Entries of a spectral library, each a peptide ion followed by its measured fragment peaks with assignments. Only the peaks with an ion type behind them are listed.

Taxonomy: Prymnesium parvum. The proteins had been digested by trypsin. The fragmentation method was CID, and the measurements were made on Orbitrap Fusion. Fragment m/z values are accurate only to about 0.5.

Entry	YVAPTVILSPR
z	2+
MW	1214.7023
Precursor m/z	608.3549
mz	norm. int.	assignment
235.19	47	a2
263.18	50	b2
272.21	13	y2
334.17	43	b3
359.19	35	y3
441.81	36	y8²⁺
472.24	16	y4
477.32	74	y9²⁺
585.38	26	y5
599.38	47	p-H2O²⁺
631.37	12	b6
744.54	7	b7
857.57	21	b8
882.67	100	y8
926.55	6	b9-H2O
944.61	6	b9
953.61	90	y9
$$$$
Assignment confidence: 99%